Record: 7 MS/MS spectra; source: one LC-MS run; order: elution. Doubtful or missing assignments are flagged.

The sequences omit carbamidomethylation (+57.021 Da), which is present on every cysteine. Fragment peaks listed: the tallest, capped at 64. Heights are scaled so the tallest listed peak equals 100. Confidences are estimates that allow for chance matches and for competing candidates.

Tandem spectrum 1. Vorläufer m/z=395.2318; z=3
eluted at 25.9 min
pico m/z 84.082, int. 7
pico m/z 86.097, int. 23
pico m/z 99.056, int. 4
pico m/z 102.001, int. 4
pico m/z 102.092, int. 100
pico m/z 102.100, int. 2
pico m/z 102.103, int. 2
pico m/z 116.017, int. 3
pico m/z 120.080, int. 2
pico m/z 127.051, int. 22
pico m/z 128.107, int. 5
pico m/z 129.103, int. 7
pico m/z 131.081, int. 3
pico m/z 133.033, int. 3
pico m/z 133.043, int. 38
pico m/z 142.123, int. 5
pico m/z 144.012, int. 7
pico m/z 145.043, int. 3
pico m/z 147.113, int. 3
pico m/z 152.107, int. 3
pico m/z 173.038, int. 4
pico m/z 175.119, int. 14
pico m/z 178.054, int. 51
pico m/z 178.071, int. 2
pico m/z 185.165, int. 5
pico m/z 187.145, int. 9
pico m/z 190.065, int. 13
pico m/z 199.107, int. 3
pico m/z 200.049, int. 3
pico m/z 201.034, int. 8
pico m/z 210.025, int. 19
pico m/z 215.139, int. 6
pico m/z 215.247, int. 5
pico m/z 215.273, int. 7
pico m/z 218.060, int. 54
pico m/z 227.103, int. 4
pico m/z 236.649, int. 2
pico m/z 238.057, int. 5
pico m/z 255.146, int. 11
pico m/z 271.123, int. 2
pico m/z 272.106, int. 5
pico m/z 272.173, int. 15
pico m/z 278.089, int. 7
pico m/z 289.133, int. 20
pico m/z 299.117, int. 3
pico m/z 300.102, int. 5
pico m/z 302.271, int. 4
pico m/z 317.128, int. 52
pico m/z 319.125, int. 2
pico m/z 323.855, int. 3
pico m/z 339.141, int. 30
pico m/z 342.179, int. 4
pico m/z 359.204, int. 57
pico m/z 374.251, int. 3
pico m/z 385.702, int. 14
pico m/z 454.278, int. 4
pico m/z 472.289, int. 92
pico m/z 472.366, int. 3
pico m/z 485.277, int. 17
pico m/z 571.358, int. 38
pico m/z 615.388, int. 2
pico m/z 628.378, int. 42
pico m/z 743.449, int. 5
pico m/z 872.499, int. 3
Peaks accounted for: 147.113 -> y1+ +K, 374.251 -> y3+ +AR, 615.388 -> y5+ +QL, 743.449 -> y6+ +Q, 872.499 -> y7+ +E, 485.277 -> y8++ +P, 323.855 -> y8+++, 215.139 -> b2+ +LT, 129.103 -> y1-H2O+, 187.145 -> a2+, 84.082 -> imm K-NH3, 86.097 -> imm L/I
Putative peptide: LTPEQQLARK
Certainty: 90%
PTMs: none; Backbone bonds with an ion: 6 of 9; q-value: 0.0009

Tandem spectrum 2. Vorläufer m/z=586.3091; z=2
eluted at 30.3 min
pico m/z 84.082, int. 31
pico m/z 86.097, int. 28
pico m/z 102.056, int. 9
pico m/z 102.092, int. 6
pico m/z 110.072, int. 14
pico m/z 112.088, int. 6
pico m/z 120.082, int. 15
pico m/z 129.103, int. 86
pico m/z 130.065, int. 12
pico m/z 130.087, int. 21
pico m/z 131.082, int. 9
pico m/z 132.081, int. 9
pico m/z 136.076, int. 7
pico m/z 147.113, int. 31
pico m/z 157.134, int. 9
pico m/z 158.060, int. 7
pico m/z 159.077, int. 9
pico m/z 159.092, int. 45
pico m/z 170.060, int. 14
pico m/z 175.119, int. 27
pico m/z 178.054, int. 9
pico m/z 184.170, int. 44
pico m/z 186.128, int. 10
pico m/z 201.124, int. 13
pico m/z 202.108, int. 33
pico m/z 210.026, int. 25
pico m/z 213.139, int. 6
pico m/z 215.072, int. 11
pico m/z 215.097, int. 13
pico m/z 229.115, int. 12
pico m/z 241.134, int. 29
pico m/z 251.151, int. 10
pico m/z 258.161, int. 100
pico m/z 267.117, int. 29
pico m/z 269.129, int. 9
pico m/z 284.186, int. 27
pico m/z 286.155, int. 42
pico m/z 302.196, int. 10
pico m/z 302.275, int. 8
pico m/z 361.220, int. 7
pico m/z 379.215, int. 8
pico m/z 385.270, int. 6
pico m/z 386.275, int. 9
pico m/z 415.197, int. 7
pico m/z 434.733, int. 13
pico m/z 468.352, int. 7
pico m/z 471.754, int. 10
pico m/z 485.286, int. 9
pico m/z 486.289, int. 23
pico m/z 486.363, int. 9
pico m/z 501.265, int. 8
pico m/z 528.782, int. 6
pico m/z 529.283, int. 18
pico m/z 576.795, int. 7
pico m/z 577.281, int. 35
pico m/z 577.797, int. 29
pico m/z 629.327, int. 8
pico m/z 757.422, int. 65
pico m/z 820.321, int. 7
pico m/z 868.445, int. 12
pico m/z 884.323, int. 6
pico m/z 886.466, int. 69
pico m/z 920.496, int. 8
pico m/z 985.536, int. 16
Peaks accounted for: 147.113 -> y1+ +K, 757.422 -> y6+, 379.215 -> y6++, 886.466 -> y7+ +E, 985.536 -> y8+ +V, 286.155 -> b2+ +WV, 415.197 -> b3+ +E, 129.103 -> y1-H2O+, 130.087 -> y1-NH3+, 434.733 -> y7-H2O++, 258.161 -> a2+, 577.797 -> prec-NH3++, 84.082 -> imm K-NH3, 102.056 -> imm E, 112.088 -> imm R-NH3, 159.092 -> imm W
Putative peptide: WVEPERVEK
Certainty: 99%
PTMs: none; Backbone bonds with an ion: 4 of 8; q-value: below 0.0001

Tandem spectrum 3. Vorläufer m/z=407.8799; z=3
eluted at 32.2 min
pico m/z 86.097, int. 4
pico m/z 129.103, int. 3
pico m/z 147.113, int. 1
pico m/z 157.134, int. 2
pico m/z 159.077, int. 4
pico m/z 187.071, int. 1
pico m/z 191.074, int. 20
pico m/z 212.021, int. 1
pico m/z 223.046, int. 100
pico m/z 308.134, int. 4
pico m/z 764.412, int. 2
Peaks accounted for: 764.412 -> y7+, 187.071 -> b2+ +DA, 159.077 -> a2+, 86.097 -> imm L/I
Putative peptide: DAGTISGMSVKR
Certainty: 60%
Competing matches: other (confidence 40%)

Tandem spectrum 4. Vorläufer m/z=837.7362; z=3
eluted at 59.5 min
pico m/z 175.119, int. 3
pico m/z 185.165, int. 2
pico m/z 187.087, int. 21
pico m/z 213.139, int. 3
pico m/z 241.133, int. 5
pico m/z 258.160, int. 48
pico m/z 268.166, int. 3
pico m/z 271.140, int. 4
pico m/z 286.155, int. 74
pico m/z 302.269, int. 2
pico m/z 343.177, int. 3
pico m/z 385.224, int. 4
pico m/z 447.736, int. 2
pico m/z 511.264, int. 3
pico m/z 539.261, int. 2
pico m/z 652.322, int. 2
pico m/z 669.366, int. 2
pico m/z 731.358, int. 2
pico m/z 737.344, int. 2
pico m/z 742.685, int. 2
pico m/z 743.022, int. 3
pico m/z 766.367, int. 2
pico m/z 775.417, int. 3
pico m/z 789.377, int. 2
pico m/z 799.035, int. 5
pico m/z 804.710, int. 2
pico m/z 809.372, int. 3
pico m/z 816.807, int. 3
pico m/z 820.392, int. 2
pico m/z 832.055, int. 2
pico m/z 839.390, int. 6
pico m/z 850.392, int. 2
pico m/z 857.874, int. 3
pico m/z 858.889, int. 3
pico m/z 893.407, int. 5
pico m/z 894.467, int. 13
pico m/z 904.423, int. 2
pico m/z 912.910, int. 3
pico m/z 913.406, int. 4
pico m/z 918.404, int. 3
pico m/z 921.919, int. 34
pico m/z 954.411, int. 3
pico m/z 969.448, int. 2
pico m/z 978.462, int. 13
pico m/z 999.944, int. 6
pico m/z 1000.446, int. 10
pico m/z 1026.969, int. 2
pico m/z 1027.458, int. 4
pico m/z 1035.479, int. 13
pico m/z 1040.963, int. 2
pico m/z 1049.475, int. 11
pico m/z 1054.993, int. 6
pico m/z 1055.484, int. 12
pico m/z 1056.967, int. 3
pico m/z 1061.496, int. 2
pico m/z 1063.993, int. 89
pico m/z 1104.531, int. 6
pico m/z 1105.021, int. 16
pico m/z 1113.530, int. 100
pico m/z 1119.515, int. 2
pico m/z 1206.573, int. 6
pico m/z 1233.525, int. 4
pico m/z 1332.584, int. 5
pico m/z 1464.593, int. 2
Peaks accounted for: 894.467 -> y7+, 447.736 -> y7++, 893.407 -> y14++, 921.919 -> y15++ +G, 978.462 -> y16++ +L, 1035.479 -> y17++ +N, 1063.993 -> y18++ +G, 1113.530 -> y19++ +V, 742.685 -> y19+++, 1206.573 -> y20++ +W, 804.710 -> y20+++, 286.155 -> b2+ +VW, 385.224 -> b3+ +V, 669.366 -> b6+ +GNL, 1332.584 -> b12+, 809.372 -> b14++ +R[Methyl]D, 912.910 -> y15-H2O++, 913.406 -> y15-NH3++, 969.448 -> y16-H2O++, 1026.969 -> y17-NH3++, 1054.993 -> y18-H2O++, 1055.484 -> y18-NH3++, 1104.531 -> y19-H2O++, 1105.021 -> y19-NH3++, 539.261 -> b5-NH3+, 258.160 -> a2+, 832.055 -> prec-NH3+++, 271.140 -> internal VGN, 343.177 -> internal WVG, 743.022 -> y19+++ isotope
Putative peptide: VWVGNLGSTCEER[Methyl]DLRDEFSK
Certainty: 90%
PTMs: methylation on R13; Backbone bonds with an ion: 9 of 20; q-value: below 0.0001

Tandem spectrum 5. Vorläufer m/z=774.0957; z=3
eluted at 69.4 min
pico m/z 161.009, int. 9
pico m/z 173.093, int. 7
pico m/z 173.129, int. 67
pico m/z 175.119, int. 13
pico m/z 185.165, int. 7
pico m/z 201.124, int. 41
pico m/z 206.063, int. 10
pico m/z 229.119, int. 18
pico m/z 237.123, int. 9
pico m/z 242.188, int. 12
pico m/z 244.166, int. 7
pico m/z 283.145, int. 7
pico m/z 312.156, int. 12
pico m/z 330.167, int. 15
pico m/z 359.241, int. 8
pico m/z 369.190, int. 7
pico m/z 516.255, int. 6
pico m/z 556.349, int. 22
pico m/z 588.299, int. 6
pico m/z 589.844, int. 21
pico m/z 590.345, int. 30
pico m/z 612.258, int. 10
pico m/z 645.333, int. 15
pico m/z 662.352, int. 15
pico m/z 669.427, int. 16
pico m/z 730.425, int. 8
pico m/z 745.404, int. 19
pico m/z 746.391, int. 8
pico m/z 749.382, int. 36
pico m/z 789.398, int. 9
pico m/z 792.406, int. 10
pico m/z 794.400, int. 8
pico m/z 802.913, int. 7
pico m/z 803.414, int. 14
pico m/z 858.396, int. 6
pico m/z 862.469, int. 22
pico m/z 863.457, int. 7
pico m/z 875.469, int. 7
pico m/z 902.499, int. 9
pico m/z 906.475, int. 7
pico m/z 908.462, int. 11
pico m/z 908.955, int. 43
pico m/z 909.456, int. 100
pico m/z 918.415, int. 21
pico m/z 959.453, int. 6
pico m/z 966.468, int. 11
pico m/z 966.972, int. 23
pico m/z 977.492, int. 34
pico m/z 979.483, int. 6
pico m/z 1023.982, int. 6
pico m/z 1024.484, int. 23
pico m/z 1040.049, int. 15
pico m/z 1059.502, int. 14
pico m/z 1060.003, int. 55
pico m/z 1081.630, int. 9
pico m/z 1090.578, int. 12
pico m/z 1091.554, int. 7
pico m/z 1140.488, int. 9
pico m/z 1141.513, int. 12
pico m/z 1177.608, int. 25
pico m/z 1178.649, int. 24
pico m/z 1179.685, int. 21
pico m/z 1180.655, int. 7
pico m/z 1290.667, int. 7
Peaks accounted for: 175.119 -> y1+ +R, 359.241 -> y3+ +AI, 662.352 -> y6+ +STD, 749.382 -> y7+ +S, 862.469 -> y8+ +L, 977.492 -> y9+ +D, 1090.578 -> y10+ +I, 1177.608 -> y11+ +S, 1040.049 -> y19++, 242.188 -> b2+ +KL, 875.469 -> y16-H2O++, 312.156 -> internal PVD
Putative peptide: KLPVDKTTFISIDLSSTDAIR
Certainty: 99%
PTMs: none; Backbone bonds with an ion: 9 of 20; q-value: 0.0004

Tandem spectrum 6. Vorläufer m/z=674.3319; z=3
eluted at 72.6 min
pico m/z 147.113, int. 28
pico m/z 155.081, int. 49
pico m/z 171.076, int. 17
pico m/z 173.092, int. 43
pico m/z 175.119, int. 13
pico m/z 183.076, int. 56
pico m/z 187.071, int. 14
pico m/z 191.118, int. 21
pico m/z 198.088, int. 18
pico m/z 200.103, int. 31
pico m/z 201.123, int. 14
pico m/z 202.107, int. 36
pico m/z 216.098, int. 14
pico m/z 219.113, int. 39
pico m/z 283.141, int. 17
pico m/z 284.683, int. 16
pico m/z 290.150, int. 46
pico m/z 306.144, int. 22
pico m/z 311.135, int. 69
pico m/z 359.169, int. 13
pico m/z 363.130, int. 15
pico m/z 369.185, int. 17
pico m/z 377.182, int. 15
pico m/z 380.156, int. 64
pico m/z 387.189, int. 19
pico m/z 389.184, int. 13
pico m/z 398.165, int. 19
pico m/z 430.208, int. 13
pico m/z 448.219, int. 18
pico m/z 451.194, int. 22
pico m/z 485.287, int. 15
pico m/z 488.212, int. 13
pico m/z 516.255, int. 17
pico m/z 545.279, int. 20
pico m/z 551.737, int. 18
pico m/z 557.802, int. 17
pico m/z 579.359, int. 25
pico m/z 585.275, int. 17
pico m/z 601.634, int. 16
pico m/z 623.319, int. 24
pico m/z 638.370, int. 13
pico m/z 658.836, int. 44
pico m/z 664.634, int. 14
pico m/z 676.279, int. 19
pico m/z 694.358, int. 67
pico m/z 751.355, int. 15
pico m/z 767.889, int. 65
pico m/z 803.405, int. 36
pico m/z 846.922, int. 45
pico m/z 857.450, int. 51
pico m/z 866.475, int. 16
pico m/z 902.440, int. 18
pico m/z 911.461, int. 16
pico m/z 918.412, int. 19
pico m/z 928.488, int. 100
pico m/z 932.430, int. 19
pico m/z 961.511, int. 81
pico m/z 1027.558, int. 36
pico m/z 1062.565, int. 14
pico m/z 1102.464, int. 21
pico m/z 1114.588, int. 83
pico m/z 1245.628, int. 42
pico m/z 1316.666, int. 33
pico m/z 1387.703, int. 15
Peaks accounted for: 147.113 -> y1+ +K, 579.359 -> y4+ +RYL, 857.450 -> y6+ +YD, 928.488 -> y7+ +A, 1027.558 -> y8+ +V, 1114.588 -> y9+ +S, 557.802 -> y9++, 1245.628 -> y10+ +M, 623.319 -> y10++, 1316.666 -> y11+ +A, 658.836 -> y11++, 1387.703 -> y12+ +A, 694.358 -> y12++, 767.889 -> y13++ +F, 803.405 -> y14++ +A, 846.922 -> y15++ +S, 911.461 -> y7-NH3+, 902.440 -> y16-NH3++, 183.076 -> b2-H2O+, 311.135 -> b3-H2O+, 398.165 -> b4-H2O+, 173.092 -> a2+, 191.118 -> internal AF-CO, 198.088 -> internal QS-H2O, 200.103 -> internal AQ, 216.098 -> internal QS, 219.113 -> internal AF, 290.150 -> internal AFA, 306.144 -> internal SAF, 377.182 -> internal SAFA, 389.184 -> internal AMSV
Putative peptide: EAQSAFAAMSVAYDRYLK
Certainty: 99%
PTMs: none; Backbone bonds with an ion: 12 of 17; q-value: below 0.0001

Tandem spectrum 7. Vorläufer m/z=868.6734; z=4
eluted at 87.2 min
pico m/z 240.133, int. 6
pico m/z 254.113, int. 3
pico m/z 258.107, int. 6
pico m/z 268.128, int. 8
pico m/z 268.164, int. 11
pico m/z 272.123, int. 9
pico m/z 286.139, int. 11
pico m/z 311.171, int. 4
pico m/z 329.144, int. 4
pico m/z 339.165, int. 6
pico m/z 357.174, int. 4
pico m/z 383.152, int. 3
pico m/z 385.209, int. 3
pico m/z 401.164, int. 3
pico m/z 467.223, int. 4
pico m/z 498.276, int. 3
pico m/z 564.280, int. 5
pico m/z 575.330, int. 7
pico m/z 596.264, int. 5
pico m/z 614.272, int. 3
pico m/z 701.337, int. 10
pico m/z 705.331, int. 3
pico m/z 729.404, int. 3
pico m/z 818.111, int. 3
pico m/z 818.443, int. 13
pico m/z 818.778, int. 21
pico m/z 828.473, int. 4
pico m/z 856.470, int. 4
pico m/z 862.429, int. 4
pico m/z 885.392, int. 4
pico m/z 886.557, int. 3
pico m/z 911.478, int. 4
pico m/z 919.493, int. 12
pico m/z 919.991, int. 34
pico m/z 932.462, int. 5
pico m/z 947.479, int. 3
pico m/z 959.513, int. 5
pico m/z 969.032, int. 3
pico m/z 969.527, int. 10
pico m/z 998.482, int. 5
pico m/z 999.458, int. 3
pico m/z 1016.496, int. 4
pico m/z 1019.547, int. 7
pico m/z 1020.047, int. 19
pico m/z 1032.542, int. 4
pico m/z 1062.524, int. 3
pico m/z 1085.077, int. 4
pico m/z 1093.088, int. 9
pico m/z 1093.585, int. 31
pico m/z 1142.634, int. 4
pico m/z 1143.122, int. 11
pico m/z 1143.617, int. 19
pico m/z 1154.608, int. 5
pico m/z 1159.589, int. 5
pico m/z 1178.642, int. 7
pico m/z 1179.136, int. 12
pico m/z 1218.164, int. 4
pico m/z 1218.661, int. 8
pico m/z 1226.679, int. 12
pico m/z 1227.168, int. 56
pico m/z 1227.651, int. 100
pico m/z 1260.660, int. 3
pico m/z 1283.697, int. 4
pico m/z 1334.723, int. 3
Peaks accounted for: 705.331 -> y6+, 932.462 -> y8+ +NL, 1159.589 -> y10+ +NL, 575.330 -> b6+, 729.404 -> b8+ +PG, 828.473 -> b9+ +V, 959.513 -> b10+ +M
Putative peptide: HVPAAVPGVMFLSGGM[Oxidation]SEEEASINLNLMNSTPR
Certainty: 55%
Competing matches: other (confidence 45%)
Probably co-isolated: EGVAQESTTLPAVFTVPIRPDVVNFVHTNMAK/4 at m/z 867.71, with 286.139 -> b3+, 357.174 -> b4+, 564.280 -> y5+, 701.337 -> y6+, 947.479 -> y8+, 1016.496 -> b10+

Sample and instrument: The biological material was derived from Ectocarpus siliculosus. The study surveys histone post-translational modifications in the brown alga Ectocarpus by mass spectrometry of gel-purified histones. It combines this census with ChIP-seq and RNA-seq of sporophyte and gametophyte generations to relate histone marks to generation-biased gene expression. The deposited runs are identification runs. Sample details: strain: Ec32; material: histones from isolated nuclei; extract: acid-extracted histones, SDS-PAGE gel band, protease digest. Proteins were digested with trypsin. Fragmentation: HCD; instrument: Q Exactive HF-X.